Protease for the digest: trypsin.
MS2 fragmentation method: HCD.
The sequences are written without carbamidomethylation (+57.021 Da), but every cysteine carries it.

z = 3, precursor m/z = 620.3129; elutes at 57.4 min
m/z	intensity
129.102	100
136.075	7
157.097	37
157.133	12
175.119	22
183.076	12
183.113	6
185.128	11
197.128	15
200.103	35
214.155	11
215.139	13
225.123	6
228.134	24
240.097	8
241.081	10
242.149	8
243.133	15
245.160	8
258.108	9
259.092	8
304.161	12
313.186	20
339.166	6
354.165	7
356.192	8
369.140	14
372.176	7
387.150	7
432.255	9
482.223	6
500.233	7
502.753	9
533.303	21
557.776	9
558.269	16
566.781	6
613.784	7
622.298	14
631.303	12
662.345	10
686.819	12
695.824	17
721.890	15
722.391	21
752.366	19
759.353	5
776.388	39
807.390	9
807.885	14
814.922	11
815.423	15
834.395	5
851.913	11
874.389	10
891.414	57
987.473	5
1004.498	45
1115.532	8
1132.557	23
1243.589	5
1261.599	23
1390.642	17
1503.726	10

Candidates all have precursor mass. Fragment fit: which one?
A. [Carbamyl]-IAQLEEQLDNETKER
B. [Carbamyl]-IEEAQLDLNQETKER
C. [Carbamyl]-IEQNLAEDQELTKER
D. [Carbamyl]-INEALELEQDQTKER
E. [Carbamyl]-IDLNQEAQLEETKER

Best fit: A
Match counts for b and y ions: 21 for A, 9 for B, 6 for C, 7 for D and 7 for E.

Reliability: 99%
Peak identities: a1 129.10, b1 157.10, y1 175.12, int AQ 200.10, int QL-CO 214.16, int LE-CO 215.14, int LE-H2O 225.12, b2 228.13, int EQ-H2O 240.10, int EE-H2O 241.08, int QL 242.15, int LE 243.13, int EQ 258.11, int EE 259.09, y2 304.16, int AQL 313.19, b3-NH3 339.17, int LEE-H2O 354.17, b3 356.19, int EEQ-H2O 369.14, int LEE 372.18, int EEQ 387.15, y3 432.26, int QLEE 500.23, y8^2 502.75, y4 533.30, y9-H2O^2 557.78, y9-NH3^2 558.27, y9^2 566.78, y10-H2O^2 622.30, y10^2 631.30, y5 662.35, y11-H2O^2 686.82, y11^2 695.82, y12^2 752.37, y6 776.39, y13-H2O^2 807.39, y13-NH3^2 807.89, b14-NH3^2 834.40, y14^2 851.91, y7-NH3 874.39, y7 891.41, y8-NH3 987.47, y8 1004.50, y9-NH3 1115.53, y9 1132.56, y10-H2O 1243.59, y10 1261.60, y11 1390.64, y12 1503.73